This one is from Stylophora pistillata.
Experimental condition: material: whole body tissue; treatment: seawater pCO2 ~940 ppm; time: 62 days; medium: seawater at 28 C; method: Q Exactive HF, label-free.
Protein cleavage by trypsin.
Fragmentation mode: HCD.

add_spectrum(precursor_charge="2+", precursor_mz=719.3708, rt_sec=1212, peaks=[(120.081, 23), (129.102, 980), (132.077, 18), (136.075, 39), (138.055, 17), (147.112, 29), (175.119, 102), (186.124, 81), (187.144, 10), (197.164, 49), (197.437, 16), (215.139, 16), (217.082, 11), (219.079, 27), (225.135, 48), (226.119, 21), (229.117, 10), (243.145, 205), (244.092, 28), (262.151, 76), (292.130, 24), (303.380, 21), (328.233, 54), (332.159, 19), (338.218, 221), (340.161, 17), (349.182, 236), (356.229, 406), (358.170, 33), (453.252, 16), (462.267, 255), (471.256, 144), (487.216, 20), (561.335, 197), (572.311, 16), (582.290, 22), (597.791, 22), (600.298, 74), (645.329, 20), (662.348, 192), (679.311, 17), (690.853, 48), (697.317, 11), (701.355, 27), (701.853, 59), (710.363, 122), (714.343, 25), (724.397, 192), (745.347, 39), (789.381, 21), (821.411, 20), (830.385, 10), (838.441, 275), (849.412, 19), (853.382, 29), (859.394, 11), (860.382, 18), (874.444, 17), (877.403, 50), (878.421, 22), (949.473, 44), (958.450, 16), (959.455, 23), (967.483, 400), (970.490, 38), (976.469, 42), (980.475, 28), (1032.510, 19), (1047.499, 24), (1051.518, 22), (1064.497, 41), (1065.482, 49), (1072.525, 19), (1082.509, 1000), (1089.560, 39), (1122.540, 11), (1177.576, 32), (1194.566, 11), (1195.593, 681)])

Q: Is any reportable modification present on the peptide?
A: The answer is no.

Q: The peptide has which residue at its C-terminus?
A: That is arginine (R).

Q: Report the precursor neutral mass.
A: 1436.727 Da; that is (m/z − 1.00728) times 2.

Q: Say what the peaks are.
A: 175.12 [y1], 262.15 [y2], 349.18 [y3], 462.27 [y4], 561.34 [y5], 724.40 [y6], 838.44 [y7], 967.48 [y8], 1082.51 [y9], 1195.59 [y10], 662.35 [y11^2+], 690.85 [y12^2+], 243.15 [b3], 356.23 [b4], 471.26 [b5], 600.30 [b6], 714.34 [b7], 877.40 [b8], 976.47 [b9], 1089.56 [b10], 332.16 [y3-NH3], 821.41 [y7-NH3], 949.47 [y8-H2O], 1064.50 [y9-H2O], 1065.48 [y9-NH3], 1177.58 [y10-H2O], 225.14 [b3-H2O], 226.12 [b3-NH3], 338.22 [b4-H2O], 582.29 [b6-H2O], 697.32 [b7-NH3], 859.39 [b8-H2O], 860.38 [b8-NH3], 1072.53 [b10-NH3], 328.23 [a4], 849.41 [a8], 710.36 [prec-H2O^2+], 186.12 [GK internal], 229.12 [LD internal], 244.09 [EN internal], 136.08 [Y immonium]

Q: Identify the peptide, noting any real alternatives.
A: GGKLDENYVLSSR
Match confidence: 0.99

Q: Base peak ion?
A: The annotation at m/z 1082.509 is y9, which stands for the last 9 residues (DENYVLSSR), charge 1+.

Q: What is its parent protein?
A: creatine kinase (CKM, A0A2B4RSI9), residues 114 to 126.